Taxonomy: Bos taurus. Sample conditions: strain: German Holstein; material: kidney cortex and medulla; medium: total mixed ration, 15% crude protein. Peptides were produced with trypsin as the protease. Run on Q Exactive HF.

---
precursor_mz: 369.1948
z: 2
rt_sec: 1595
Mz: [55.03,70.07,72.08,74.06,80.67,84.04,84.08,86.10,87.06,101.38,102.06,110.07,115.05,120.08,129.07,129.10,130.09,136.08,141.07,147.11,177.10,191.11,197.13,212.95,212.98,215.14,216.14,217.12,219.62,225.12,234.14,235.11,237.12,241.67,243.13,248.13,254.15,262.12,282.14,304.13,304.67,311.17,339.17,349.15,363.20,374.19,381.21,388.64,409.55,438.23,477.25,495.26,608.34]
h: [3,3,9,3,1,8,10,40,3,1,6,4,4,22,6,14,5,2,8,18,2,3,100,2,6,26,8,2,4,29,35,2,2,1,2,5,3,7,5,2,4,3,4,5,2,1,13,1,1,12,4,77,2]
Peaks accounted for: y1 147.11 | y2 234.14 | y3 381.21 | y4 438.23 | y4^2+ 219.62 | y5 495.26 | y5^2+ 248.13 | y6 608.34 | y6^2+ 304.67 | b2 243.13 | y1-H2O 129.10 | y1-NH3 130.09 | y2-H2O 216.14 | y2-NH3 217.12 | y3-H2O 363.20 | y5-H2O 477.25 | b2-H2O 225.12 | b3-H2O 282.14 | b4-H2O 339.17 | a1 102.06 | a2 215.14 | int. GG-CO 87.06 | int. GG 115.05 | int. FS 235.11 | int. GGF 262.12 | int. GGFS 349.15 | imm E-H2O 84.04 | imm K-NH3 84.08 | imm L/I 86.10 | imm F 120.08
Best hit: ELGGFSK - 0.99
Modified residues: none; Calculated mass: 736.3756 Da; Explained intensity: 69%; Backbone bonds with an ion: 6 of 6; Measured neutral mass: 736.375 Da; Order not shown by the fragments: none